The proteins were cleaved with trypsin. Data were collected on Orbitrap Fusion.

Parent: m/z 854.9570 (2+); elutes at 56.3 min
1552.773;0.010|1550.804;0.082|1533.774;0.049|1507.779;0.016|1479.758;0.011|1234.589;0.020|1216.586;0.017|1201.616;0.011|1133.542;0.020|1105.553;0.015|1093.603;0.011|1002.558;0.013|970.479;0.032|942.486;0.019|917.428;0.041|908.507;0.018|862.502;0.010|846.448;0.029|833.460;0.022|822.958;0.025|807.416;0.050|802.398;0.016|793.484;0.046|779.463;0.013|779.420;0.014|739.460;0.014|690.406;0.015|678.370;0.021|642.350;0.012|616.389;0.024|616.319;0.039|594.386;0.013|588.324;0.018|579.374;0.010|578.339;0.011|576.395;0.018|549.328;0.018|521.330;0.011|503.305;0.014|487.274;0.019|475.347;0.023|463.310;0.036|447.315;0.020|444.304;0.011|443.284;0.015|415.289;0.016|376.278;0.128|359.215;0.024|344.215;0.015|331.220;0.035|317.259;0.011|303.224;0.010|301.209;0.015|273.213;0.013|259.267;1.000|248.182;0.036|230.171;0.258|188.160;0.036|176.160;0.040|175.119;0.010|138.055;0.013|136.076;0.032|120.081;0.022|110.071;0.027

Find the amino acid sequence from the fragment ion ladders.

Precursor at m/z 854.9570 and 2+, hence neutral mass 1707.899 Da.

The y ladder begins at 19.018 (water plus a proton) and is read from the C-terminus:
y1 376.278: +357.260 = K(+229.16)
y2 447.315: +71.037 = A
y3 594.386: +147.071 = F
y5 793.484: +199.098 = a gap consistent with A + Q
y7 1093.603: +300.119 = a gap consistent with H + Y, or N + W
Gap from the last y ion to MH+: 615.30 = an open gap

Start at 1.007 (a proton) and follow the b series from the N-terminus:
b1 359.215: +358.208 = E with the terminal +229.16
b2 487.274: +128.059 = Q
b3 616.319: +129.045 = E
b4 802.398: +186.079 = W

Joining the ladders at b 802.398 and y 793.484: 114.03 = N

Together the steps give [TMT6plex]-EQEWN[199.098]FAK[TMT6plex], with each open stretch written as its mass.

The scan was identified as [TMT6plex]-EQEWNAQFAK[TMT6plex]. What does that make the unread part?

AQ weighs 199.096, for the gap of 199.098.
Peptide mass: 1707.899 Da (calculated).

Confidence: 99%
Ions assigned:
- 376.278: y1
- 447.315: y2
- 594.386: y3
- 793.484: y5
- 1093.603: y7
- 359.215: b1
- 487.274: b2
- 616.319: b3
- 802.398: b4
- 331.220: a1
- 588.324: a3
- 846.448: parent-17^2
- 120.081: F immonium
- 230.171: intact tag